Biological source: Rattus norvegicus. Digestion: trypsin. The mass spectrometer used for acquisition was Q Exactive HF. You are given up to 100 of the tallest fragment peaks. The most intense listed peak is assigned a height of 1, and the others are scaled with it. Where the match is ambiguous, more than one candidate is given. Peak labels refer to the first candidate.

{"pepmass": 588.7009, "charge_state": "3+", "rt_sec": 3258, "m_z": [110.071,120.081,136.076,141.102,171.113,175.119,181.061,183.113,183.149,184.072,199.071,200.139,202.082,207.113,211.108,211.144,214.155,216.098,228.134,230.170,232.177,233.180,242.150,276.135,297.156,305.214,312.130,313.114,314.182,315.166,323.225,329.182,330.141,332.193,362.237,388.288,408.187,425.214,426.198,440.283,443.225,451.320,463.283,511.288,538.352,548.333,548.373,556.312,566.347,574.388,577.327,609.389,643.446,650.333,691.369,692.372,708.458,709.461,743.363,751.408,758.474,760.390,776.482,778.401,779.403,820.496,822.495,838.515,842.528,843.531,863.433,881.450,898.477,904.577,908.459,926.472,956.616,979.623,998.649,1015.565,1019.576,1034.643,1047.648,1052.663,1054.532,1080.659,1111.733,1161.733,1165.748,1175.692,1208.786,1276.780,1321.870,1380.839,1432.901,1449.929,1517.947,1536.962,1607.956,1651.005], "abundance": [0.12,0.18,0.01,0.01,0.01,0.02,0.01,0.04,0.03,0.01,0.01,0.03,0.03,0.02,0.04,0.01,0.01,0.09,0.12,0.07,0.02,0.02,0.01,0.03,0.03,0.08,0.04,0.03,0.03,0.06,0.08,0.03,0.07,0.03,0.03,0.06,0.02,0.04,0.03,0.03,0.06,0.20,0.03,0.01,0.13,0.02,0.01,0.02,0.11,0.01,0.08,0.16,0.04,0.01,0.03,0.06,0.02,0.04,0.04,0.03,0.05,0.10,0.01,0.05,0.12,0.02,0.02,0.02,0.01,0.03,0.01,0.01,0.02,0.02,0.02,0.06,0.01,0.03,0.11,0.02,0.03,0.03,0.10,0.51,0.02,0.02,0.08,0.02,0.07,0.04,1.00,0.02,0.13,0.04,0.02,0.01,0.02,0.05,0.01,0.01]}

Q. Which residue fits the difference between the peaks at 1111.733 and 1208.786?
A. The gap amounts to 97.053; the matching residue is proline (P) at residue mass 97.053.

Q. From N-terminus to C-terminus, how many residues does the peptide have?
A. The peptide is 10 residues long.

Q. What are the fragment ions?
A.
- y1+, 451.32
- y2+, 566.35
- y3+, 998.65
- y4+, 1111.73
- y5+, 1208.79
- y6+, 1321.87
- y7+, 1449.93
- y8+, 1536.96
- y9+, 1651.01
- b2+, 228.13
- b3+, 315.17
- b4+, 443.23
- b5+, 556.31
- y2-H2O+, 548.33
- y7-NH3+, 1432.90
- b2-NH3+, 211.11
- b3-H2O+, 297.16
- b4-H2O+, 425.21
- b4-NH3+, 426.20
- a2+, 200.14
- int. NSQ-H2O, 312.13
- int. SQL, 329.18
- int. NSQ, 330.14
- int. PLK(tmtpro), 643.45
- int. PLK(tmtpro)D, 758.47
- intact tag, 305.21

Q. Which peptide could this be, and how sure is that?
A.
- INSQLPLK(tmtpro)DK(tmtpro) [secure, 99%]

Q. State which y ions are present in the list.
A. y1, y2, y3, y4, y5, y6, y7, y8 and y9.